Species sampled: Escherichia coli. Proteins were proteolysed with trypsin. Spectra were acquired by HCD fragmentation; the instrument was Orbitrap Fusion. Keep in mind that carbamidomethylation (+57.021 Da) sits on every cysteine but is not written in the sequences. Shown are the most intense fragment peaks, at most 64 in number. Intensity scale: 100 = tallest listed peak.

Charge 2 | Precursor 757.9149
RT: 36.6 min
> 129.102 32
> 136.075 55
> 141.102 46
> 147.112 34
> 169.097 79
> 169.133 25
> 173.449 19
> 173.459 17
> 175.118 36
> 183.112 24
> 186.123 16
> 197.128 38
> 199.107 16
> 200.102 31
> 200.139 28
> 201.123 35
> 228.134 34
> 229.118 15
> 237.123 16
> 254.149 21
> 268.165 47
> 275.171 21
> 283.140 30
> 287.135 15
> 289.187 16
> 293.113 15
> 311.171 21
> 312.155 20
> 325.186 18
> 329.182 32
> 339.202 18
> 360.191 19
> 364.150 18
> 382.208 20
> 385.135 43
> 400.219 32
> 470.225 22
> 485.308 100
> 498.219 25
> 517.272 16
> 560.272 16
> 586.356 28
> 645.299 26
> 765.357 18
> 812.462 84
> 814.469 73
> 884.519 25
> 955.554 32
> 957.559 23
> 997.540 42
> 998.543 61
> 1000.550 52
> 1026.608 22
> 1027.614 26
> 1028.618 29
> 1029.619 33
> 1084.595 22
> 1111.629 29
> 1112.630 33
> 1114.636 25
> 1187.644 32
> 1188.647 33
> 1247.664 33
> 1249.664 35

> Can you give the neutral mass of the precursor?
1513.815 Da, from (m/z − 1.00728) × 2.

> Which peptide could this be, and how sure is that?
- APVYEAAQVTPLQK, probability 0.99

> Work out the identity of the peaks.
485.31 = y4, 169.10 = b2, 136.08 = Y immonium, 268.17 = b3, 141.10 = a2, 147.11 = y1, 1247.66 = y11, 955.55 = y9, 329.18 = internal-QVT, 400.22 = internal-AQVT, 129.10 = y1-H2O, 586.36 = y5, 884.52 = y8, 1084.60 = y10, 311.17 = internal-QVT-H2O, 275.17 = y2, 360.19 = internal-PVY, 364.15 = internal-YEA, 339.20 = internal-PLQ, 560.27 = b5

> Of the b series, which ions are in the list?
b2, b3 and b5.

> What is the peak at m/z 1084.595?
The ion at m/z 1084.595 is y10, corresponding to the last 10 residues (EAAQVTPLQK), charge 1+.